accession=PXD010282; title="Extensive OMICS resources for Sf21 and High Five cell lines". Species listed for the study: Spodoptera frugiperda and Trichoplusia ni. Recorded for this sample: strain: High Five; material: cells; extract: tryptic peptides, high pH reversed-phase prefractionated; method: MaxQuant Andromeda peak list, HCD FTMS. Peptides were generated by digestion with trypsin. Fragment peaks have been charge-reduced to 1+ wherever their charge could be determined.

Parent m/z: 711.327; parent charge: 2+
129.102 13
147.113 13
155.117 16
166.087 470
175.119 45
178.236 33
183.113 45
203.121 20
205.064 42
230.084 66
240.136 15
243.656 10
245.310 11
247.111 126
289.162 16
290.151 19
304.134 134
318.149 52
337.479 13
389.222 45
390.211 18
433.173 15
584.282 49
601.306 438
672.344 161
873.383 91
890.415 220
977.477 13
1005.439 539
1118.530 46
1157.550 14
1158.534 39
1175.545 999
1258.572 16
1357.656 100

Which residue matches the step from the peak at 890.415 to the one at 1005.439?
The gap equals 115.024 and corresponds to aspartate (D), which has a residue mass of 115.027.

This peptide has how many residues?
12 residues.

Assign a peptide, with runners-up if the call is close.
VM[Oxidation]GIDW[Dioxidation]APNTNR 0.90

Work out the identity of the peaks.
1175.545 y10+, 1005.439 y8+, 601.306 y5+, 890.415 y7+, 672.344 y6+, 304.134 b3+, 247.111 b2+, 873.383 y7-NH3+, 318.149 internal M[Oxidation]GI, 584.282 y5-NH3+, 1118.530 y9+, 183.113 b2-CH4SO+, 175.119 y1+, 205.064 internal M[Oxidation]G, 390.211 y3+, 289.162 y2+, 240.136 b3-CH4SO+, 433.173 internal M[Oxidation]GID

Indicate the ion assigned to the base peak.
The peak at m/z 1175.545 is assigned to y10+, which represents the last 10 residues (GIDWAPNTNR), charge 1+.

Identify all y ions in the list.
y1, y2, y3, y5, y6, y7, y8, y9 and y10.

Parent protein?
Actin-related protein 2/3 complex subunit (arpc40, H9CTT0, Spodoptera frugiperda), residues 58 to 69 (not unique: other genes encoding it, 2).